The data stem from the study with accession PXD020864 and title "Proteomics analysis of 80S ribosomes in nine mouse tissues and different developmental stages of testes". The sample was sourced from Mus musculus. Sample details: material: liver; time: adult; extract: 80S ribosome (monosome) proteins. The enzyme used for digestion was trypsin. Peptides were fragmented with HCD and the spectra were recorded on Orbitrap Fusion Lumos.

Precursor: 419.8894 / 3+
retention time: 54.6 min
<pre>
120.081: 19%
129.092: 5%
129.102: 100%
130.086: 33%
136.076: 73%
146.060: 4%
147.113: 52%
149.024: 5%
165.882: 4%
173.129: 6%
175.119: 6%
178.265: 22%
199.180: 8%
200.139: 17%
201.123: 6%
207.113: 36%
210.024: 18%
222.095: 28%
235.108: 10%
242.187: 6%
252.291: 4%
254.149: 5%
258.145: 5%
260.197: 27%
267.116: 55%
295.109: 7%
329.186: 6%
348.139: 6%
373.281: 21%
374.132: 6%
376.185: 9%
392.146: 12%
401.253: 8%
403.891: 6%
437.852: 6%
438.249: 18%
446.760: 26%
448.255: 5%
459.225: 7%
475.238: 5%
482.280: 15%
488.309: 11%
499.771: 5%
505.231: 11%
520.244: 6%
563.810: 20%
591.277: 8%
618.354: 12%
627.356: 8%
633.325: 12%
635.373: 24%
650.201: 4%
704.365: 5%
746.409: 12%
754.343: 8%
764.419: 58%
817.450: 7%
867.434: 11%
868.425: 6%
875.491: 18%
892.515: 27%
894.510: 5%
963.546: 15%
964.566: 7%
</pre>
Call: MYAKEFDLLK
Match confidence: confident, 99%
Modifications: none
Formula: C59H92N12O16S
Calculated monoisotopic mass: 1256.6475 Da
Matched intensity: 75%
From protein: Flavin-containing monooxygenase 5 (Fmo5, P97872)
Protein positions: 94-103
Species: Mus musculus
Fragment assignments:
147.11 → y1
260.20 → y2
373.28 → y3
488.31 → y4
635.37 → y5
764.42 → y6
892.52 → y7
446.76 → y7++
963.55 → y8
482.28 → y8++
563.81 → y9++
295.11 → b2
129.10 → y1-H2O
130.09 → y1-NH3
242.19 → y2-H2O
618.35 → y5-NH3
746.41 → y6-H2O
875.49 → y7-NH3
438.25 → y7-NH3++
348.14 → b3-H2O
267.12 → a2
200.14 → int. AK
207.11 → int. YA-CO
235.11 → int. YA
258.15 → int. KE
374.13 → int. EFD-H2O
376.19 → int. FDL
392.15 → int. EFD
505.23 → int. EFDL
520.24 → int. KEFD
120.08 → Imm-F
136.08 → Imm-Y